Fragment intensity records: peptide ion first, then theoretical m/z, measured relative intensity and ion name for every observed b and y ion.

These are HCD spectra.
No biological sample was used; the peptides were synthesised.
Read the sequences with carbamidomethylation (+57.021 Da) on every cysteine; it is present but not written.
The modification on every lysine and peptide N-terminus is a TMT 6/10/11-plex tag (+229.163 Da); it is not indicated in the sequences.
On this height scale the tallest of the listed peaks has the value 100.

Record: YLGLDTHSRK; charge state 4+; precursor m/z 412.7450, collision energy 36
252.83 7 y4+++
286.51 5 y5+++
310.21 14 y3++
324.85 1 y6+++
376.28 24 y1
378.74 24 y4++
393.23 100 b1
429.26 68 y5++
486.77 98 y6++
506.32 36 b2
543.32 16 y7++
558.80 1 b8++
563.34 99 b3
571.83 26 y8++
619.41 2 y3
628.37 2 y9++
676.42 5 b4
791.45 8 b5

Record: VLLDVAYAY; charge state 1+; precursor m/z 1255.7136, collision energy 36
329.24 30 b1
442.32 27 b2
555.41 12 b3
670.43 100 b4
769.50 23 b5
840.54 21 b6
1003.60 4 b7

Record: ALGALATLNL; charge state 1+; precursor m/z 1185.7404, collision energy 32
246.14 4 y2
301.21 34 b1
359.23 1 y3
414.29 35 b2
460.28 1 y4
471.31 32 b3
542.35 100 b4
655.43 100 b5
726.47 89 b6
827.52 63 b7
940.60 18 b8
1054.65 18 b9

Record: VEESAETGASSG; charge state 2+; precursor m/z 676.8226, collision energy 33
163.07 23 y2
250.10 17 y3
329.24 9 b1
587.32 18 b3
674.36 40 b4
745.39 71 b5
874.44 100 b6
975.48 29 b7
1032.50 43 b8
1103.54 34 b9

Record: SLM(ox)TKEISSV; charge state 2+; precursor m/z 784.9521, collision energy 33
205.12 6 y2
292.15 4 y3
317.20 43 b1
430.29 31 b2
518.32 17 b5++
534.28 1 y5
577.32 10 b3
582.84 84 b6++
626.85 1 y9++
639.38 100 b7++
678.37 5 b4
682.90 73 b8++
726.41 52 b9++
891.53 20 y6
992.58 11 y7
1139.62 6 y8
1252.70 5 y9

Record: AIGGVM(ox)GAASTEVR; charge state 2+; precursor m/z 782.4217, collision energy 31
175.12 46 y1
274.19 100 y2
301.21 98 b1
403.23 7 y3
414.29 76 b2
471.31 23 b3
504.28 8 y4
528.33 15 b4
591.31 7 y5
627.40 33 b5
632.32 3 y13++
662.35 9 y6
733.38 5 y7
774.44 13 b6
790.41 22 y8
902.50 10 b8
937.44 7 y9
973.53 9 b9
1060.57 6 b10
1093.53 6 y11
1150.55 20 y12
1263.64 12 y13
1290.66 11 b12
1389.72 5 b13

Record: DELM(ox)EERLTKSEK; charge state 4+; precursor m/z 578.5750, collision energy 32
345.20 6 b1
376.28 8 y1
440.62 14 y7+++
474.24 10 b2
475.31 6 y4++
483.63 100 y8+++
505.32 2 y2
525.83 14 y5++
526.65 4 y9+++
582.37 22 y6++
587.32 12 b3
592.35 10 y3
613.35 8 y11+++
646.01 4 b12+++
656.37 8 y12+++
734.36 4 b4
863.40 14 b5
992.44 2 b6

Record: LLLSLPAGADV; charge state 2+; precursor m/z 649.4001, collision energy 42
118.09 7 y1
233.11 23 y2
343.25 34 b1
361.17 1 y4
432.21 1 y5
456.34 48 b2
529.26 7 y6
569.42 51 b3
656.45 100 b4
769.54 40 b5
866.59 2 b6
937.63 2 b7
994.65 2 b8

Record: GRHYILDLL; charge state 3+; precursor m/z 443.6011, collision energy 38
132.10 19 y1
245.19 2 y2
290.68 4 b3++
372.21 15 b4++
428.75 18 b5++
443.29 5 b2
485.30 13 b6++
542.81 100 b7++
743.42 1 b4
856.50 2 b5
1084.61 3 b7

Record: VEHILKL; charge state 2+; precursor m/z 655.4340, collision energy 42
329.24 49 b1
458.28 78 b2
489.36 49 y2
589.89 7 b6++
595.34 100 b3
602.44 68 y3
708.42 52 b4
715.53 29 y4
821.51 25 b5
852.59 18 y5
981.63 11 y6

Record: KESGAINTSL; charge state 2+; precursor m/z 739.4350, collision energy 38
132.10 4 y1
219.13 13 y2
320.18 3 y3
434.22 1 y4
466.28 77 b5++
522.83 51 b6++
579.85 100 b7++
587.43 5 b1
630.37 28 b8++
673.89 10 b9++
716.47 3 b2
803.50 2 b3
860.52 4 b4
931.56 15 b5
1044.65 7 b6
1158.69 6 b7